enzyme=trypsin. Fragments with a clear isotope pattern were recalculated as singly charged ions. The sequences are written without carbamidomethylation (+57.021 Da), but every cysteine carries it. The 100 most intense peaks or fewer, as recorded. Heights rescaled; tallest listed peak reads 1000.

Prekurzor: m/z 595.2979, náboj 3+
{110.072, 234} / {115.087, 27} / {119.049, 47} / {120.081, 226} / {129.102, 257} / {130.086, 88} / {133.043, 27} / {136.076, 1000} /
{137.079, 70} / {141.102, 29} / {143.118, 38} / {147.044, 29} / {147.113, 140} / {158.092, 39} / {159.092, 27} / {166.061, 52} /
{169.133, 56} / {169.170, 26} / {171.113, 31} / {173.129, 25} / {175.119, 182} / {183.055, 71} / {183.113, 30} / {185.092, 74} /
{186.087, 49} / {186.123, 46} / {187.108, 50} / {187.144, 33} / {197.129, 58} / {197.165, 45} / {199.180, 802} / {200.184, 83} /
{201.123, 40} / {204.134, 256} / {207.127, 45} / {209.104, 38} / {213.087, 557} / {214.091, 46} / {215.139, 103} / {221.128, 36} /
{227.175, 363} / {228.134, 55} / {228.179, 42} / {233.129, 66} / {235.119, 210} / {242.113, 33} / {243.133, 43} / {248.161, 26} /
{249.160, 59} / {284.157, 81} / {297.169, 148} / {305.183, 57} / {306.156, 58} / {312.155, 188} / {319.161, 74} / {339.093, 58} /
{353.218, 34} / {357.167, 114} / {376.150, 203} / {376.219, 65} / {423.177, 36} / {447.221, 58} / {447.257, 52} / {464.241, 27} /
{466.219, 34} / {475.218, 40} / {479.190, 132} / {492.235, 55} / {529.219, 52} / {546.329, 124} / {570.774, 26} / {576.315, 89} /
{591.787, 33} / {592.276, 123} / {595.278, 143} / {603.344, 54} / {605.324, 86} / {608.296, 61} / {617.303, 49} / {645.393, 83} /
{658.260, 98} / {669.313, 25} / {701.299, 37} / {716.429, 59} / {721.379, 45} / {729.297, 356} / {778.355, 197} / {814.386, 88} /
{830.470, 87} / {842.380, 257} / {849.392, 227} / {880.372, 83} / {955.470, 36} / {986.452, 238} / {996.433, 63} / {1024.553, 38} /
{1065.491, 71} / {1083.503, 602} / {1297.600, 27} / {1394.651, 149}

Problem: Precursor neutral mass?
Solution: (m/z − 1.00728) × 3 = 1782.872 Da.

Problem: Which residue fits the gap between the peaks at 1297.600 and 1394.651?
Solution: A residue mass of 97.053, that of proline (P), matches the observed gap of 97.051.

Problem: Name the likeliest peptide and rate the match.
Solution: LLYPDVPHAWLCDGK (99%)

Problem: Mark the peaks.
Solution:
136.076 Imm-Y
199.180 a2+
1083.503 y9+
213.087 int(PD)
227.175 b2+
129.102 y1-H2O+
204.134 y2+
986.452 y8+
110.072 Imm-H
849.392 y7+
235.119 int(PH)
376.150 int(YPD)
778.355 y6+
312.155 int(PDV)
1394.651 y12+
147.113 y1+
479.190 y4+
592.276 y5+
130.086 y1-NH3+
605.324 int(PHAWL)
200.184 a2+ isotope
185.092 int(PD-CO)
319.161 y3+
1065.491 y9-H2O+
137.079 Imm-Y isotope
306.156 int(PHA)
197.129 int(VP)
169.133 int(VP-CO)
492.235 int(PHAW)
187.108 y2-NH3+
617.303 int(PDVPHA)
186.123 y2-H2O+
214.091 int(PD) isotope
228.179 b2+ isotope
475.218 int(YPDV)
209.104 int(HA)
591.787 y10++
159.092 Imm-W
133.043 Imm-C(cam)
1297.600 y11+